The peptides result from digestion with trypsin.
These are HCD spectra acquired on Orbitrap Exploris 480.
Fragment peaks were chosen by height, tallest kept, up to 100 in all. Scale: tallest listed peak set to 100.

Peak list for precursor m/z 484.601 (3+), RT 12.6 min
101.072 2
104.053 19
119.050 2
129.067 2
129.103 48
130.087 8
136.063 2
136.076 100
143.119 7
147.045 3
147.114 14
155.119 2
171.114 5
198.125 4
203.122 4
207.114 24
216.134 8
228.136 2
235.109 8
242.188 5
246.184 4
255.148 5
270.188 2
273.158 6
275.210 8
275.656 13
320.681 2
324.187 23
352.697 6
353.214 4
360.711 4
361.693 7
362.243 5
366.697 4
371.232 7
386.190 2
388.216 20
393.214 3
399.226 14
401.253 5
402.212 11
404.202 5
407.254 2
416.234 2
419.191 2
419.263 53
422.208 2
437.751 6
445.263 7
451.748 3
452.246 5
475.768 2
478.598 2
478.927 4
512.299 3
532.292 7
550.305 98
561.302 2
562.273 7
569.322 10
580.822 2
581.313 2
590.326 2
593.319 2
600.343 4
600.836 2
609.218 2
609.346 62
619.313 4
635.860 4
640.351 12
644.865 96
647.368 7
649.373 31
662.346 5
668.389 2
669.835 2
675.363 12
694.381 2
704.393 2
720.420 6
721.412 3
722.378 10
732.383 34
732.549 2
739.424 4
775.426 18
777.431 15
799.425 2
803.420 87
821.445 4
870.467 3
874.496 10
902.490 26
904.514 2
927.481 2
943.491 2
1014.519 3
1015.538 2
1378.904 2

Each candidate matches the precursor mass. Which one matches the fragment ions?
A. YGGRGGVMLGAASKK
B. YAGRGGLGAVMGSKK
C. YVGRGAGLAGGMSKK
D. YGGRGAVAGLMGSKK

It is B, YAGRGGLGAVMGSKK. Match counts for b and y ions: 5 for A, 20 for B, 8 for C and 14 for D.

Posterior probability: 99%
Fragment assignments: 101.072 is int AG-CO, 104.053 is Imm-M, 129.067 is int AG, 129.103 is y1-H2O, 130.087 is y1-NH3, 136.076 is Imm-Y, 143.119 is int GL-CO, 147.114 is y1, 171.114 is int GL, 198.125 is int SK-H2O, 207.114 is a2, 216.134 is int SK, 228.136 is int GGL, 235.109 is b2, 255.148 is int GSK-H2O, 273.158 is int GSK, 275.210 is y2, 275.656 is y5++, 360.711 is y7++, 362.243 is y3, 366.697 is b8++, 401.253 is y4-H2O, 402.212 is b9++, 404.202 is int MGSK, 419.263 is y4, 451.748 is b10++, 478.598 is precursor-H2O+++, 478.927 is precursor-NH3+++, 532.292 is y5-H2O, 550.305 is y5, 562.273 is b6, 600.343 is y13-H2O++, 600.836 is y13-NH3++, 609.346 is y13++, 635.860 is y14-H2O++, 644.865 is y14++, 647.368 is a7, 649.373 is y6, 675.363 is b7, 704.393 is a8, 732.383 is b8, 775.426 is a9, 777.431 is y8, 803.420 is b9, 874.496 is a10, 902.490 is b10